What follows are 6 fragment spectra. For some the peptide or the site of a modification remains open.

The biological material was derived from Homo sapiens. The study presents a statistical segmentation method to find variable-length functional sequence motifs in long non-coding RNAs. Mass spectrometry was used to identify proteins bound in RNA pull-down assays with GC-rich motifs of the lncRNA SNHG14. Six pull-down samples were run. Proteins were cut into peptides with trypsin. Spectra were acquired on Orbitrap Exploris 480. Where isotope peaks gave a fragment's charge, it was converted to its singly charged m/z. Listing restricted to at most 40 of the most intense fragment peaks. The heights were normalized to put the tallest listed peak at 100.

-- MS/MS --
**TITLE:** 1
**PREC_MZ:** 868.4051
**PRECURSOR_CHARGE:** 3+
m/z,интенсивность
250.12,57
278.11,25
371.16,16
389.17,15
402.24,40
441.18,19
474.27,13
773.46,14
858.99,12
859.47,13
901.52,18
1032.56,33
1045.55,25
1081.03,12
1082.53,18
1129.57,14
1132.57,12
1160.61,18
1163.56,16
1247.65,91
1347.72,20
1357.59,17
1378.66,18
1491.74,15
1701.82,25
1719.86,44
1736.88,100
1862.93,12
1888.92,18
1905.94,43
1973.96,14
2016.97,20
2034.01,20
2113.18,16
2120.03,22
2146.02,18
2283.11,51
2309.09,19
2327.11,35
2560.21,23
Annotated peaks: [(250.12, "a2"), (278.11, "b2"), (371.16, "internal-DPAS"), (402.24, "y4"), (441.18, "b3"), (1163.56, "y19^2+"), (1378.66, "y12"), (1491.74, "y13"), (1719.86, "y15"), (1888.92, "y16-NH3"), (1905.94, "y16"), (2016.97, "y17-NH3"), (2034.01, "y17"), (2146.02, "y18-NH3"), (2309.09, "y19-NH3")]
Peptide call: NYYEQWGK(carb)LTDC(cam)VVMRDPASK, 0.40

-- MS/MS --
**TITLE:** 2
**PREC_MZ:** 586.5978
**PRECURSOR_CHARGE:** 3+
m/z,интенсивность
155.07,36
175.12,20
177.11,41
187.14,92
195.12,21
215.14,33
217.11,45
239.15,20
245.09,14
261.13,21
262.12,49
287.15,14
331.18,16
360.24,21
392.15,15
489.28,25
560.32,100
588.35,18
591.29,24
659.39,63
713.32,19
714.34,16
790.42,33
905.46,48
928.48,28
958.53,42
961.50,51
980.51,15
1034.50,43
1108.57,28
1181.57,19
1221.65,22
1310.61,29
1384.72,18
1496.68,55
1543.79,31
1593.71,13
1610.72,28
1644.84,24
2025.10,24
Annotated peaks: [(175.12, "y1"), (245.09, "b2-NH3"), (262.12, "b2"), (360.24, "y2"), (392.15, "internal-DEF"), (489.28, "y3"), (560.32, "y4"), (591.29, "y9^2+"), (659.39, "y5"), (713.32, "y11^2+"), (790.42, "y6"), (905.46, "y7"), (1034.50, "y8"), (1181.57, "y9"), (1310.61, "y10"), (1496.68, "y12"), (1593.71, "y13-NH3"), (1610.72, "y13")]
Peptide call: FNADEFEDMVAEK(cam)R, 0.75

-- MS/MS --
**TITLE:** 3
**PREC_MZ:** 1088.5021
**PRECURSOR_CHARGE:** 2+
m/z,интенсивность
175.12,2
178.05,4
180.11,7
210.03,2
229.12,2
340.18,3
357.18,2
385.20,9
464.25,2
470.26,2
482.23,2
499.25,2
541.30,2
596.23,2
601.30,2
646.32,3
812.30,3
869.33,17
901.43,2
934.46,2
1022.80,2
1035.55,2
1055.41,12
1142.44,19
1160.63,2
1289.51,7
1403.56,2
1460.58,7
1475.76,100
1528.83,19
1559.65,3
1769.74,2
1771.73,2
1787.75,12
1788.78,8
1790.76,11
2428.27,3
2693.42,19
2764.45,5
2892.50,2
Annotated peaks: [(175.12, "y1"), (229.12, "b2"), (482.23, "b5-NH3"), (499.25, "b5"), (646.32, "b6"), (901.43, "b8-H2O"), (1769.74, "b15")]
Peptide call: LDVGNFSWGSEC(cam)C(cam)TRKTR via the M+3 peak, 0.90
Theoretical neutral mass: 2171.9841 Da
Order taken from the database: L1-D2, V3-N5, S7-R15, K16-T17

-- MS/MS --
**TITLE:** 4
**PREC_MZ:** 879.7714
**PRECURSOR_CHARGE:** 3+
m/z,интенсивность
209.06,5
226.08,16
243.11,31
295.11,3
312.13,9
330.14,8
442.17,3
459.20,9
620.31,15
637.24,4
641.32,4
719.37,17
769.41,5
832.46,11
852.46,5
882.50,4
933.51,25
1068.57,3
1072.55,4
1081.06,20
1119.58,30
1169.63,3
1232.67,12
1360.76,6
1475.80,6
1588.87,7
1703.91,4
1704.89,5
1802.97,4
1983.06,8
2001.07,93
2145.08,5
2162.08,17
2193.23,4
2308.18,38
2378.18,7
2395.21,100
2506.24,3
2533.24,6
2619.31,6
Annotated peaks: [(226.08, "b2-NH3"), (243.11, "b2"), (312.13, "b3-H2O"), (330.14, "b3"), (459.20, "b4-H2O"), (620.31, "y5"), (637.24, "b5"), (641.32, "internal-PTVN(deam)LD"), (719.37, "y6"), (832.46, "y7"), (852.46, "y14^2+"), (933.51, "y8"), (1072.55, "y18-NH3^2+"), (1081.06, "y18^2+"), (1119.58, "y9"), (1232.67, "y10"), (1360.76, "y11"), (1475.80, "y12"), (1588.87, "y13"), (1703.91, "y14"), (1802.97, "y15"), (1983.06, "y17-H2O"), (2001.07, "y17"), (2308.18, "y19"), (2378.18, "y20-NH3"), (2395.21, "y20"), (2506.24, "y21-NH3")]
Peptide call: NQSFC(cam)PTVN(deam)LDKLWTLVSEQTR, 0.99
Theoretical neutral mass: 2636.2905 Da
Order taken from the database: N1-Q2, P6-T7, S18-R22

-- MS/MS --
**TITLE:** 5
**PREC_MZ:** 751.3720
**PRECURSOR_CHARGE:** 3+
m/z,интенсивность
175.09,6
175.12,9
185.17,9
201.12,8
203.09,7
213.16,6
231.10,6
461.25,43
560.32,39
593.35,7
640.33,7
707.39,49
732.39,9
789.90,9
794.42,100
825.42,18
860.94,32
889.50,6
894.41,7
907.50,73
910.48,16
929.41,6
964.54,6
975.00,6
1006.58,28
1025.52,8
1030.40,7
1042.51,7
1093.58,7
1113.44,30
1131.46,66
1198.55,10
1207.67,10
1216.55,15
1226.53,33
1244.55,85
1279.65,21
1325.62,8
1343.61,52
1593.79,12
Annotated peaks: [(175.09, "a2"), (175.12, "y1"), (203.09, "b2"), (593.35, "y5"), (640.33, "y10^2+"), (732.39, "y12^2+"), (789.90, "y13^2+"), (825.42, "y14^2+"), (860.94, "y15^2+"), (910.48, "y16^2+"), (964.54, "y7"), (975.00, "y17^2+"), (1025.52, "y18^2+"), (1093.58, "y8"), (1279.65, "y10")]
Peptide call: MATEVAADALGEEWK(cam)GYVVR, 0.65 or MATEVAADALGEE(cam)WKGYVVR, 0.05
Same sequence; the site is what is uncertain.

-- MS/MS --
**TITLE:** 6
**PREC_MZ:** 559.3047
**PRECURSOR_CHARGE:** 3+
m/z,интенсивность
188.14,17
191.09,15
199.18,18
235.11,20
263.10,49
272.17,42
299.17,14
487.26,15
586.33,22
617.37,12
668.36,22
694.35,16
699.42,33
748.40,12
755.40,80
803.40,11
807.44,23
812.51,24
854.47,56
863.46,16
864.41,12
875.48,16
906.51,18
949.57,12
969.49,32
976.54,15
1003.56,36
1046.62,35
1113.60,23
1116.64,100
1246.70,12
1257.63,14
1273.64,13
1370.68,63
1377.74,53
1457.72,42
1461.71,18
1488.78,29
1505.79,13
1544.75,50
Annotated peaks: [(299.17, "b2"), (487.26, "y5"), (586.33, "y6"), (699.42, "y7"), (812.51, "y8"), (864.41, "b7"), (949.57, "y9"), (1046.62, "y10"), (1246.70, "y12"), (1377.74, "y13"), (1488.78, "y14-NH3"), (1505.79, "y14")]
Peptide call: (cam)-LQMEAPHIIVGTPGR, 0.85
Theoretical neutral mass: 1674.8876 Da
Order taken from the database: E4-A5, G11-R15